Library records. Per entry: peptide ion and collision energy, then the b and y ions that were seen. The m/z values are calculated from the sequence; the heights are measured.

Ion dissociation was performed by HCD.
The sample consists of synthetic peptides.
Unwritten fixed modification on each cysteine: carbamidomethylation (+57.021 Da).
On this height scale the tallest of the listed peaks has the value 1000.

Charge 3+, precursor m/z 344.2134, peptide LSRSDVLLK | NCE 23
(147.113 122) "y1"
(187.144 11) "y3^2"
(201.123 10) "b2"
(260.197 83) "y2"
(280.145 33) "b5^2"
(329.680 10) "b6^2"
(373.281 60) "y3"
(415.758 46) "y7^2"
(459.274 1000) "y8^2"
(472.349 26) "y4"
(559.283 94) "b5"
(658.352 194) "b6"
(674.408 8) "y6"
(771.436 125) "b7"

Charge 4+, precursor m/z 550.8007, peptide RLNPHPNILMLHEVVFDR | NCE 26
(175.119 257) "y1"
(219.111 58) "y3^2"
(309.677 244) "b5^2"
(384.235 51) "b3"
(415.225 127) "b7^2"
(437.214 136) "y3"
(451.230 180) "y7^2"
(471.767 152) "b8^2"
(479.603 370) "b12^3"
(481.288 73) "b4"
(522.617 931) "b13^3"
(528.285 1000) "y13^3"
(536.283 375) "y4"
(555.640 402) "b14^3"
(573.292 78) "y9^2"
(588.663 90) "b15^3"
(593.829 303) "b10^2"
(606.322 861) "y15^3"
(618.347 803) "b5"
(629.834 186) "y10^2"
(635.351 452) "y5"
(650.371 354) "b11^2"
(676.028 218) "b17^3"
(686.376 64) "y11^2"
(718.901 220) "b12^2"
(743.398 168) "y12^2"
(764.394 427) "y6"
(791.924 446) "y13^2"

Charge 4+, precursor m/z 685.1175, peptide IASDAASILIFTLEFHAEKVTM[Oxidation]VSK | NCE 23
(147.113 26) "y1"
(185.128 459) "b2"
(272.160 28) "b3"
(387.187 30) "b4"
(458.225 51) "b5"
(469.255 20) "y8^2"
(504.773 19) "y9^2"
(529.262 39) "b6"
(545.952 36) "y14^3"
(573.303 23) "y10^2"
(594.975 121) "y15^3"
(616.294 87) "b7"
(632.669 47) "y16^3"
(646.837 59) "y11^2"
(670.364 109) "y17^3"
(680.365 75) "y6"
(708.059 20) "y18^3"
(711.358 310) "y12^2"
(729.378 184) "b8"
(737.069 72) "y19^3"
(753.407 35) "b21^3"
(760.748 77) "y20^3"
(767.900 270) "y13^2"
(784.427 81) "y21^3"
(818.424 411) "y14^2"
(822.770 96) "y22^3"
(842.462 192) "b9"
(851.780 811) "y23^3"
(875.460 243) "y24^3"
(891.958 1000) "y15^2"
(948.500 557) "y16^2"
(955.546 57) "b10"
(1005.042 450) "y17^2"
(1061.584 103) "y18^2"
(1105.100 145) "y19^2"
(1176.138 40) "y21^2"

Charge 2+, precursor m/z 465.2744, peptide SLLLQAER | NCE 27
(175.119 68) "y1"
(201.123 649) "b2"
(252.132 24) "y4^2"
(304.162 37) "y2"
(308.674 42) "y5^2"
(314.207 311) "b3"
(365.216 78) "y6^2"
(375.199 191) "y3"
(421.758 12) "y7^2"
(427.292 26) "b4"
(503.257 659) "y4"
(555.350 2) "b5"
(616.341 891) "y5"
(729.425 1000) "y6"
(842.509 8) "y7"